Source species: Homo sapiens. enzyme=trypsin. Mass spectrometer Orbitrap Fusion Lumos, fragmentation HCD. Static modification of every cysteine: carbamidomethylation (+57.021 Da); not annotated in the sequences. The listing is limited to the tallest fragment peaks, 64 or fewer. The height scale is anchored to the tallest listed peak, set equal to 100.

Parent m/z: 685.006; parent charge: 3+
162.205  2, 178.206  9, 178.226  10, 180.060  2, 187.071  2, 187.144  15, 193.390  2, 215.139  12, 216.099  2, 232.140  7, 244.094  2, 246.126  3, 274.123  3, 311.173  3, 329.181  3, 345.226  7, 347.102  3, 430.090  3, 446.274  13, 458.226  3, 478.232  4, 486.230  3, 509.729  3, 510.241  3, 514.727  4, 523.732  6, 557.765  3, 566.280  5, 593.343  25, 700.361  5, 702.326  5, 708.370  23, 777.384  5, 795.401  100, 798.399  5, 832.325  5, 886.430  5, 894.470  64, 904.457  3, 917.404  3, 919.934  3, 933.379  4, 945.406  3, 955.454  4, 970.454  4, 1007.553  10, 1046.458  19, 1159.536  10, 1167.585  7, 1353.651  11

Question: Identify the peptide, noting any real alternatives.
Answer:
1. ITNEK[+114.0429]GECIVSDFTIGR (99%)

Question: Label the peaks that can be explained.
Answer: int(GE) = 187.071, a2 = 187.144, b2 = 215.139, int(TN) = 216.099, y2 = 232.140, int(NE) = 244.094, int(CI-CO) = 246.126, int(CI) = 274.123, b3-H2O = 311.173, b3 = 329.181, y3 = 345.226, int(GEC) = 347.102, y4 = 446.274, b4 = 458.226, int(NEK[+114.0429]) = 486.230, b8-H2O(2+) = 514.727, b8(2+) = 523.732, y5 = 593.343, b5 = 700.361, y6 = 708.370, y7-H2O = 777.384, y7 = 795.401, y13(2+) = 798.399, b7 = 886.430, y8 = 894.470, y15(2+) = 919.934, y16(2+) = 970.454, y9 = 1007.553, b8 = 1046.458, b9 = 1159.536, y10 = 1167.585, y12 = 1353.651

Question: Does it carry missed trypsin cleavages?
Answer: Missed cleavages: none.

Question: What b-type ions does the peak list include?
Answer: b2, b3, b4, b5, b7, b8 and b9.